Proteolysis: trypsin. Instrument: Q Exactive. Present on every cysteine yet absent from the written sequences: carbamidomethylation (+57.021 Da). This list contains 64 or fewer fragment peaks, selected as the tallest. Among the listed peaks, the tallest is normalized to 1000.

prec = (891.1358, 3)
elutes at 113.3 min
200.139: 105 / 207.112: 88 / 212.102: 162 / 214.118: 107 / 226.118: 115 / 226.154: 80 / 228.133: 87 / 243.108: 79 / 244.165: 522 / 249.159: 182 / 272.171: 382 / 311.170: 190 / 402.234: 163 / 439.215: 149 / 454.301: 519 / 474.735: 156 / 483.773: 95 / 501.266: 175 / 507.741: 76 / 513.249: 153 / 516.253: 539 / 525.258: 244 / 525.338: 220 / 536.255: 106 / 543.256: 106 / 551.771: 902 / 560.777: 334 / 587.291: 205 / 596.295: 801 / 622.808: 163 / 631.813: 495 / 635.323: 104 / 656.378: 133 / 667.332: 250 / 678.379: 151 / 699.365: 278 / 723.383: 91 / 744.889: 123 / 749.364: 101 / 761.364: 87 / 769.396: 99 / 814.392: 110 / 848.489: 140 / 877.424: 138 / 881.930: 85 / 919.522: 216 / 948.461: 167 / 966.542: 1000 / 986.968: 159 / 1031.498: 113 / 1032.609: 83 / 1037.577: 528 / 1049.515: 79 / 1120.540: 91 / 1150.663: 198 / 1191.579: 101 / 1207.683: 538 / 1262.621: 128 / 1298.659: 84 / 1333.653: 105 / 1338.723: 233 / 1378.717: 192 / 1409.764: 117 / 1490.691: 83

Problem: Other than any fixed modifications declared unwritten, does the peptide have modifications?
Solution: Modifications to report: none.

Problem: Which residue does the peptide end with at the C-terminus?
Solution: It is lysine (K).

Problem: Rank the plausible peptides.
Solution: AAQHQVNQATAAAAMGIAPNVMAPLPK, probability 99%

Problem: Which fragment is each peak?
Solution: 200.139 (QV-CO internal), 212.102 (PN internal), 214.118 (VN internal), 226.154 (y2-H2O), 228.133 (QV internal), 243.108 (NQ internal), 244.165 (y2), 311.170 (PNV internal), 439.215 (b8²⁺), 454.301 (y4), 474.735 (b9²⁺), 483.773 (y9²⁺), 513.249 (PNVMA internal), 516.253 (b10-H2O²⁺), 525.258 (b10²⁺), 525.338 (y5), 536.255 (b5), 551.771 (b11-H2O²⁺), 560.777 (b11²⁺), 587.291 (b12-H2O²⁺), 596.295 (b12²⁺), 622.808 (b13-H2O²⁺), 631.813 (b13²⁺), 635.323 (b6), 656.378 (y6), 667.332 (b14²⁺), 749.364 (b7), 761.364 (b16²⁺), 877.424 (b8), 948.461 (b9), 966.542 (y9), 1031.498 (b10-H2O), 1037.577 (y10), 1049.515 (b10), 1120.540 (b11), 1150.663 (y11), 1191.579 (b12), 1207.683 (y12), 1262.621 (b13), 1333.653 (b14), 1338.723 (y13), 1409.764 (y14)
Further peaks fit a co-eluting peptide: YLQGSDSIAGIYLGPTK (2+, m/z 891.97): 402.234 (y4), 678.379 (y6), 848.489 (y8), 919.522 (y9), 1032.609 (y10), 1378.717 (y14)